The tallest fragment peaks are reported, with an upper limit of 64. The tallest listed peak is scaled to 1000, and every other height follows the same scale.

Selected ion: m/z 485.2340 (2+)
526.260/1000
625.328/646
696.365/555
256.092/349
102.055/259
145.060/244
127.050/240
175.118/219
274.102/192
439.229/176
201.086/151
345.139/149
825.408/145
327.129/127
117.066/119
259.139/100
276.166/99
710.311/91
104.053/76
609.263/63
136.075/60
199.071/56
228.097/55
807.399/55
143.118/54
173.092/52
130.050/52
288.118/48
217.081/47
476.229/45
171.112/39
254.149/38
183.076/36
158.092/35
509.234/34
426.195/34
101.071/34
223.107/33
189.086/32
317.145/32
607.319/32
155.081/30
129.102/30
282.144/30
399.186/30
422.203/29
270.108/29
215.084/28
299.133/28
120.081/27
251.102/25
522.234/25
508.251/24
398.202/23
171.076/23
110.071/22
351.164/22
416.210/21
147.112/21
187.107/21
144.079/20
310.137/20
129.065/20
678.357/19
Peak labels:
175.118 → y(1)+
276.166 → y(2)+
439.229 → y(3)+
526.260 → y(4)+
625.328 → y(5)+
696.365 → y(6)+
825.408 → y(7)+
145.060 → b(2)+
274.102 → b(3)+
345.139 → b(4)+
158.092 → y(1)-NH3+
259.139 → y(2)-NH3+
422.203 → y(3)-NH3+
508.251 → y(4)-H2O+
509.234 → y(4)-NH3+
607.319 → y(5)-H2O+
678.357 → y(6)-H2O+
807.399 → y(7)-H2O+
127.050 → b(2)-H2O+
256.092 → b(3)-H2O+
327.129 → b(4)-H2O+
426.195 → b(5)-H2O+
117.066 → a(2)+
317.145 → a(4)+
476.229 → precursor-H2O++
143.118 → internal AV-CO
171.112 → internal AV
173.092 → internal Q[Deamidated]A-CO
187.107 → internal VS
189.086 → internal SQ[Deamidated]-CO
199.071 → internal SQ[Deamidated]-H2O
201.086 → internal Q[Deamidated]A
217.081 → internal SQ[Deamidated]
223.107 → internal SY-CO
251.102 → internal SY
270.108 → internal SQ[Deamidated]A-H2O
288.118 → internal SQ[Deamidated]A
136.075 → imm. Y
Rank 1: GSQ[Deamidated]AVSYTR
Confidence in the match: 99%
Theoretical neutral mass: 968.4563 Da
Species: Homo sapiens
Order not fixed by the main ion series: G1-S2

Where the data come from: Sample from Homo sapiens. Enzymatic digestion was performed using trypsin. For these spectra the fragmentation method was HCD.